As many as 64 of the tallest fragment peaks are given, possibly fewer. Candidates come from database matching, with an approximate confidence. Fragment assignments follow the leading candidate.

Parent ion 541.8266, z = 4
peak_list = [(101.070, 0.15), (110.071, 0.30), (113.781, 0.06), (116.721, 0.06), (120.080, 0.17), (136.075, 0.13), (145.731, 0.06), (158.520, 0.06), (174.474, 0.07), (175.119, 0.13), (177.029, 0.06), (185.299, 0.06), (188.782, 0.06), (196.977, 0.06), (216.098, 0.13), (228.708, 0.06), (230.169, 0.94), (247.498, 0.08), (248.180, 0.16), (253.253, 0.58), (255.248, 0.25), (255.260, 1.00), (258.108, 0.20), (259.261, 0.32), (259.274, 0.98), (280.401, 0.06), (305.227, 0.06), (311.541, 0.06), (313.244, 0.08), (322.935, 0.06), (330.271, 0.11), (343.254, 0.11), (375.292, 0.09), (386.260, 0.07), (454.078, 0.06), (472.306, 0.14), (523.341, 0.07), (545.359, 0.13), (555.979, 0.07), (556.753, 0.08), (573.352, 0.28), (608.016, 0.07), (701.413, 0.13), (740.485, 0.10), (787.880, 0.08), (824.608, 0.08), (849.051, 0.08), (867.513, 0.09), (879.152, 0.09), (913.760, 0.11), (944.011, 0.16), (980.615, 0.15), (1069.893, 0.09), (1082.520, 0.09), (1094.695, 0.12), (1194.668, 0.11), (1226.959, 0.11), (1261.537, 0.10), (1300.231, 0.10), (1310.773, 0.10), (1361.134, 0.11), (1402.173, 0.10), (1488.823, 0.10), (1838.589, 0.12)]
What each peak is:
175.119: y1
867.513: y5
980.615: y6
216.098: b2
573.352: b3
701.413: b4
545.359: a3
101.070: immonium Q
136.075: immonium Y
230.169: tag ion
Rank 1: TNK(tmt)QIQEIIATYK(tmt)R (prob. 0.75)
Observed mass: 2163.277 Da

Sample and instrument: This sample is of Mytilus galloprovincialis origin. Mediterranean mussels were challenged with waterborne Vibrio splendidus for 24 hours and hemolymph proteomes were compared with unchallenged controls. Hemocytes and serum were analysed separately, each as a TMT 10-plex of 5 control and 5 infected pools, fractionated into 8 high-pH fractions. Recorded for this sample: run type: fraction series; material: hemocytes; tmt mix: 5 control and 5 Vibrio splendidus infected pools; fraction: high pH fraction 8. The proteins had been digested by trypsin. Data acquired on LTQ Orbitrap Elite.